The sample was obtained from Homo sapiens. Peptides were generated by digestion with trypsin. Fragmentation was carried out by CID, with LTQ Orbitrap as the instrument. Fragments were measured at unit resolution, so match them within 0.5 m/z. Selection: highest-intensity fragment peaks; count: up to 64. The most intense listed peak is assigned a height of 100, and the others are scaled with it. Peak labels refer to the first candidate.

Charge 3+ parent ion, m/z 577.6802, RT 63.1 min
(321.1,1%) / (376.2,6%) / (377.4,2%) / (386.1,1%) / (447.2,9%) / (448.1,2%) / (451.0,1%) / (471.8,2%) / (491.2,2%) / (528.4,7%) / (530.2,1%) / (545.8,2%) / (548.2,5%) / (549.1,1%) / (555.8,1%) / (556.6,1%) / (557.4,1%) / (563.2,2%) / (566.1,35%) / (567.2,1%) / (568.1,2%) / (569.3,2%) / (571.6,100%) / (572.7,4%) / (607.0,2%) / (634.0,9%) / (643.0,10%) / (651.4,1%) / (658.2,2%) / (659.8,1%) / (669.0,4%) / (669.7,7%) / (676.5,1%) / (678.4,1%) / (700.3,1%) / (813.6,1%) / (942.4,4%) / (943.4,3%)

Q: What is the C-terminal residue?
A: Lysine, K.

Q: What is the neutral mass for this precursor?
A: Subtract 1.00728 from the m/z and multiply the result by 3: 1730.019 Da.

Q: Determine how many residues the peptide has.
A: A total of 11 residues.

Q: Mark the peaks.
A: y1 +K(tmt) at 376.2 | y2 +A at 447.2 | y3 +T at 548.2 | y8^2+ at 566.1 | b6 at 942.4 | b6^2+ at 471.8 | b7^2+ +L at 528.4 | b9^2+ +QT at 643.0 | b9-18^2+ at 634.0 | prec-18^3+ at 571.6 | y1 isotope at 377.4 | y2 isotope at 448.1 | y3 isotope at 549.1 | b6 isotope at 943.4

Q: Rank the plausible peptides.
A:
1) (tmt)-EELVLELQTAK(tmt): confident, 99%

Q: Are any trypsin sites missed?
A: Count: 0.

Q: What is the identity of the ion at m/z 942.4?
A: It is b6 at m/z 942.4: the first 6 residues (EELVLE), charge 1+.

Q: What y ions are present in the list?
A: y1, y2, y3 and y8.

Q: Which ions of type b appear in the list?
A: b6, b7 and b9.